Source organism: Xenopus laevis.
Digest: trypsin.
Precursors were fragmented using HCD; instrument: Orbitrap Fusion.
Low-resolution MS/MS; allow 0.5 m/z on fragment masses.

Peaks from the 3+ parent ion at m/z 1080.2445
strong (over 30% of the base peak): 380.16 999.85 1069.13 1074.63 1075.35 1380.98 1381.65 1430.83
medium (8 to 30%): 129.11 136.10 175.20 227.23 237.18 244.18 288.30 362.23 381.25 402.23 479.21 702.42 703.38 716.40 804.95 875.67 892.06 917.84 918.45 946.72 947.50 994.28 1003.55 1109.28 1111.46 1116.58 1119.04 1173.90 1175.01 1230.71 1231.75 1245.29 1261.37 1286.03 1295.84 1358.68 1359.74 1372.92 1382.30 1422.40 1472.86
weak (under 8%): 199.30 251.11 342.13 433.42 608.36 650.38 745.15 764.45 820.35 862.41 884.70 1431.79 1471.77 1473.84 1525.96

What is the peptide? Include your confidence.
ELHVGNNQIQTLGPEHLQNLSSLSVLELR, high

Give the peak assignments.
y1 175.20
y2 288.30
y6 716.40
y9 1003.55
y10 1116.58
y11 1230.71
y12 1358.68
y13 1471.77
y14 2+ 804.95
y16 2+ 917.84
y17 2+ 946.72
y25 2+ 1380.98
y27 3+ 999.85
b3 380.16
b4 479.21
b6 650.38
b7 764.45
b16 2+ 884.70
b20 2+ 1119.04
b3-H2O 362.23
parent-H2O 3+ 1074.63
b3 isotope 381.25
y11 isotope 1231.75
y12 isotope 1359.74

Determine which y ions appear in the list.
y1, y2, y6, y9, y10, y11, y12, y13, y14, y16, y17, y25 and y27.

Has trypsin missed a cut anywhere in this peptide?
No missed sites.

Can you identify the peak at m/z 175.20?
Identity of m/z 175.20: y1 - the last residue (R), charge 1+.